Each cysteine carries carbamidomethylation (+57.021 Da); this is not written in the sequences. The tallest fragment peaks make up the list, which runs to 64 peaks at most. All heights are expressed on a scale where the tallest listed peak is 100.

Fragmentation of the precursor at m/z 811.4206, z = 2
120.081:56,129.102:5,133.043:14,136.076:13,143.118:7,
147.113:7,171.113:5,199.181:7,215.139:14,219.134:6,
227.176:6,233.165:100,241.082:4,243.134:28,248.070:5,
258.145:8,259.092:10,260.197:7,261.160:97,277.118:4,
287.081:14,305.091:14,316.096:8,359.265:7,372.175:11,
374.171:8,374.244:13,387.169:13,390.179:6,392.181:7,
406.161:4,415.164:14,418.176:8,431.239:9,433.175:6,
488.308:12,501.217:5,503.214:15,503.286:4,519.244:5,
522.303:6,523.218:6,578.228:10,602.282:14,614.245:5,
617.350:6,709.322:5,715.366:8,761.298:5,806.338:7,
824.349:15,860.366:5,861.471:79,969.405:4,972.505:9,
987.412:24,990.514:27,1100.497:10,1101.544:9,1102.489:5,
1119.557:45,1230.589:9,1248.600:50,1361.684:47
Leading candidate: FLLEEEPFEEVLK - 0.99
PTMs: none | Molecular formula: C77H116N14O24 | Calculated monoisotopic mass: 1620.8287 Da | Explained intensity: 74% | Measured neutral mass: 1620.827 Da | Order not shown by the fragments: F1-L2, P7-F8
Fragment matches:
- y1, 147.113
- y2, 260.197
- y3, 359.265
- y4, 488.308
- y5, 617.350
- y7, 861.471
- y7++, 431.239
- y8, 990.514
- y9, 1119.557
- y10, 1248.600
- y11, 1361.684
- b2, 261.160
- b3, 374.244
- b4, 503.286
- y1-H2O, 129.102
- y8-H2O, 972.505
- y9-H2O, 1101.544
- y10-H2O, 1230.589
- a2, 233.165
- internal-LL-CO, 199.181
- internal-LE-CO, 215.139
- internal-LL, 227.176
- internal-EE-H2O, 241.082
- internal-LE, 243.134
- internal-EE, 259.092
- internal-FE, 277.118
- internal-LEE, 372.175
- internal-EPF, 374.171
- internal-FEE, 406.161
- internal-LEEE, 501.217
- internal-EEPF, 503.214
- internal-PFEEV, 602.282
- internal-PFEEVL, 715.366
- immonium F, 120.081

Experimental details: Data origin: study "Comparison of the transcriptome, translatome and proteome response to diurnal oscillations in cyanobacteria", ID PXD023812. The sample was prepared from Synechocystis sp. PCC 6803 substr. GT-I. The sample: strain: PCC 6803 substrain GT-I; material: cells; medium: BG-11; setting: turbidostat photobioreactor, artificial day-night light regime, 7% CO2. enzyme=trypsin. Instrument: Q Exactive HF (fragmentation by HCD).